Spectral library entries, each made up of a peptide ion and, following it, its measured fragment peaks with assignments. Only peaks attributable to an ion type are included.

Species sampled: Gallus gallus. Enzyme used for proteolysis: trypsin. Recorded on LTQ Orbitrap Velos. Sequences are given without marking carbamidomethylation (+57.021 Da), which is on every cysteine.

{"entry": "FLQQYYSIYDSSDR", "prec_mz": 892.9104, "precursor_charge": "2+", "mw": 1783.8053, "peakList": {"101.072": [49, "imm. Q"], "120.081": [63, "imm. F"], "136.076": [35, "imm. Y"], "175.119": [36, "y_1+"], "201.123": [9, "int. SI"], "233.165": [37, "a_2+"], "242.150": [10, "int. LQ"], "257.125": [26, "int. QQ"], "261.160": [23, "b_2+"], "389.218": [18, "b_3+"], "464.209": [22, "y_4+"], "579.236": [11, "y_5+"], "680.335": [12, "b_5+"], "742.299": [46, "y_6+"], "753.833": [18, "y_12-H2O++"], "855.390": [15, "y_7+"], "942.415": [70, "y_8+"], "1105.479": [100, "y_9+"], "1268.546": [73, "y_10+"], "1379.577": [12, "y_11-NH3+"], "1396.607": [46, "y_11+"], "1507.644": [25, "y_12-NH3+"], "1524.646": [17, "y_12+"]}}
Probability: 99%

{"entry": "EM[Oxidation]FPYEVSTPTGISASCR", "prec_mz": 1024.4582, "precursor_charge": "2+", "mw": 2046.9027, "peakList": {"120.081": [13, "imm. F"], "136.076": [8, "imm. Y"], "175.119": [17, "y_1+"], "233.129": [11, "int. PY-CO"], "259.074": [21, "b_2-H2O+"], "261.123": [10, "int. PY"], "277.085": [31, "b_2+"], "390.166": [42, "int. PYE"], "406.143": [9, "b_3-H2O+"], "422.181": [7, "y_3+"], "424.153": [17, "b_3+"], "489.234": [18, "int. PYEV"], "493.217": [6, "y_4+"], "537.234": [6, "int. FPYE"], "580.250": [24, "y_5+"], "666.258": [7, "b_5-H2O+"], "750.347": [7, "y_7+"], "795.300": [8, "b_6-H2O+"], "812.877": [14, "y_15++"], "886.426": [15, "y_16++"], "912.374": [6, "b_7+"], "948.456": [78, "y_9+"], "1049.508": [19, "y_10+"], "1136.536": [100, "y_11+"], "1235.604": [45, "y_12+"], "1364.644": [23, "y_13+"], "1624.770": [32, "y_15+"]}}
Probability: 99%

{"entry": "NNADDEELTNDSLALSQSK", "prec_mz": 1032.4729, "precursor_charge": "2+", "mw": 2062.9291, "peakList": {"129.103": [22, "y_1-H2O+"], "147.113": [18, "y_1+"], "212.067": [18, "b_2-NH3+"], "229.094": [61, "b_2+"], "234.145": [49, "y_2+"], "283.104": [11, "b_3-NH3+"], "300.130": [28, "b_3+"], "362.205": [12, "y_3+"], "415.157": [12, "b_4+"], "449.236": [81, "y_4+"], "562.319": [40, "y_5+"], "633.356": [41, "y_6+"], "642.199": [10, "b_6-NH3+"], "659.223": [10, "b_6+"], "788.267": [12, "b_7+"], "833.470": [25, "y_8+"], "948.496": [19, "y_9+"], "1062.545": [51, "y_10+"], "1163.591": [100, "y_11+"], "1276.673": [70, "y_12+"], "1405.714": [37, "y_13+"], "1764.810": [29, "y_16+"]}}
Probability: 99%